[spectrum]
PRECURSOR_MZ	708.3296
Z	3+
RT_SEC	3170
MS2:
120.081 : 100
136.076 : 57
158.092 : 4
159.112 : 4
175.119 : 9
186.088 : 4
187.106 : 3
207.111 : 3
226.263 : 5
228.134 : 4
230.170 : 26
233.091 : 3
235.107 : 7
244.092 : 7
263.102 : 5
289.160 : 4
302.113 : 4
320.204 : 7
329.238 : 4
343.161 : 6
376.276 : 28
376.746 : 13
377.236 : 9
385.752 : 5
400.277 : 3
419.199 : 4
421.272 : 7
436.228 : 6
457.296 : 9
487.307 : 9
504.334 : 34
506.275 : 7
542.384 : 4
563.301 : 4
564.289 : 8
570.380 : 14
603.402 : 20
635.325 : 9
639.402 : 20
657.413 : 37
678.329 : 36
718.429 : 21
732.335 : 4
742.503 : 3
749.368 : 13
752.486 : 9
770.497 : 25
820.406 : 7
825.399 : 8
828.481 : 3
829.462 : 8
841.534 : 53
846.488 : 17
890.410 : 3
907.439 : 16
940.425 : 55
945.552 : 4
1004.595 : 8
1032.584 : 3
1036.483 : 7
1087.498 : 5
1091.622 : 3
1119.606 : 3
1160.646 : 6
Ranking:
  (tmt)-FEGDFDFESANAQFNR: 99%
Mods: a TMT 6/10/11-plex tag on the N-terminus; Chemical formula: C92[13C]4H132N23[15N]O31; Monoisotopic mass: 2121.9595 Da; Explained intensity: 41%; Backbone bonds with an ion: 15 of 15; Precursor neutral mass: 2121.967 Da; Residues whose order the peaks leave open: none
Assigned peaks: 175.119 [y1], 289.160 [y2], 436.228 [y3], 564.289 [y4], 635.325 [y5], 749.368 [y6], 820.406 [y7], 907.439 [y8], 1036.483 [y9], 377.236 [b1], 506.275 [b2], 563.301 [b3], 678.329 [b4], 825.399 [b5], 940.425 [b6], 1087.498 [b7], 158.092 [y1-17], 419.199 [y3-17], 732.335 [y6-17], 890.410 [y8-17], 120.081 [imm(F)], 230.170 [tag ion]

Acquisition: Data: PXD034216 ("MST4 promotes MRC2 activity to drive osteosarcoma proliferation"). The material is from Homo sapiens. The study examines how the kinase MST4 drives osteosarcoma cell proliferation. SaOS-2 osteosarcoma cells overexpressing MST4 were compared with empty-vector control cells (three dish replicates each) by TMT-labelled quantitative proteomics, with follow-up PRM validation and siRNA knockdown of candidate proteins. Enzymatic digestion was performed using trypsin. Data were collected with HCD fragmentation on Orbitrap Fusion.